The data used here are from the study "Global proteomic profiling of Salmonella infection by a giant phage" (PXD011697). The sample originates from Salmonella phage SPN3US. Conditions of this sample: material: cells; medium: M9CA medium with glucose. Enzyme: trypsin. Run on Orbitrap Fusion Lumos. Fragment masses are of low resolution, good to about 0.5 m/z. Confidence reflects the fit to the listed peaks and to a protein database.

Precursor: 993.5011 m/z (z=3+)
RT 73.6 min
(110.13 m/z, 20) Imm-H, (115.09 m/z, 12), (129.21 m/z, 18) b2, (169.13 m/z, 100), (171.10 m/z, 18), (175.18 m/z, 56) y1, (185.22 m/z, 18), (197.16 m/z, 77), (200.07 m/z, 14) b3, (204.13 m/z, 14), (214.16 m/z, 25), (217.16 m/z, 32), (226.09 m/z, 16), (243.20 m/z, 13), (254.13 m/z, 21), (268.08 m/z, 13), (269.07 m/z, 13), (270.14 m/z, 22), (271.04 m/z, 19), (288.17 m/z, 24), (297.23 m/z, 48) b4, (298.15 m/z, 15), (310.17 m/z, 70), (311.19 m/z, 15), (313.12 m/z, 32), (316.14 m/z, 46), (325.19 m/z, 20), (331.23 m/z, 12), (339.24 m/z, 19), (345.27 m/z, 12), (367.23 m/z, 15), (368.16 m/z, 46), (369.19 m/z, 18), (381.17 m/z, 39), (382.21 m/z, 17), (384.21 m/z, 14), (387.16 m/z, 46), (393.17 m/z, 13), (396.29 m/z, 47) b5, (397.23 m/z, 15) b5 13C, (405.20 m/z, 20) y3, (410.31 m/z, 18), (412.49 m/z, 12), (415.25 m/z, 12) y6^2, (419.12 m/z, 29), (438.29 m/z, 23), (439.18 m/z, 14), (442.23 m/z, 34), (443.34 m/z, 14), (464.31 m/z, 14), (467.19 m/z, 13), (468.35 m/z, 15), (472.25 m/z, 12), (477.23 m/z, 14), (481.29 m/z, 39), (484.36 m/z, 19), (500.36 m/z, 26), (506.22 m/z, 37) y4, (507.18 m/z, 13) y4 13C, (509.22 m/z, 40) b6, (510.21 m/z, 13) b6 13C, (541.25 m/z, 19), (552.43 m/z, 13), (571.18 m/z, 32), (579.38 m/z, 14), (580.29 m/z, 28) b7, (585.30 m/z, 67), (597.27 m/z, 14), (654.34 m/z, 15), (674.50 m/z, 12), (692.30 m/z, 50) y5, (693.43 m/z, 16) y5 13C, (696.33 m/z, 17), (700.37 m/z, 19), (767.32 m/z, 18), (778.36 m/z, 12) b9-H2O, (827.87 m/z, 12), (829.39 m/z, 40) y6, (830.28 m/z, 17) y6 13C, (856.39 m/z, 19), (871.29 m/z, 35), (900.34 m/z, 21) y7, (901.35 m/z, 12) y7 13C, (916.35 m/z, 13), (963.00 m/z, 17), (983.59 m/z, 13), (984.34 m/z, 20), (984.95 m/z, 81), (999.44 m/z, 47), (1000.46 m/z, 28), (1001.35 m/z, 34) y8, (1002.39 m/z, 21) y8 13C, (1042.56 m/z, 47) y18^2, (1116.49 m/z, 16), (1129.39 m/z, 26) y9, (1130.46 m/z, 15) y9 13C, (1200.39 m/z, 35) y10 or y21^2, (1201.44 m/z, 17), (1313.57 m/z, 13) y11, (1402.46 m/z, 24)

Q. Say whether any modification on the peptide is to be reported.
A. No reportable modification.

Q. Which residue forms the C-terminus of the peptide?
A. R, arginine.

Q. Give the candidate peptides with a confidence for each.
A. AGAPVLASEVVPSQEETLAQTAHWTTER (99%)

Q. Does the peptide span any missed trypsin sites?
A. Zero missed sites.

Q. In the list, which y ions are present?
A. y1, y3, y4, y5, y6, y7, y8, y9, y11 and y18.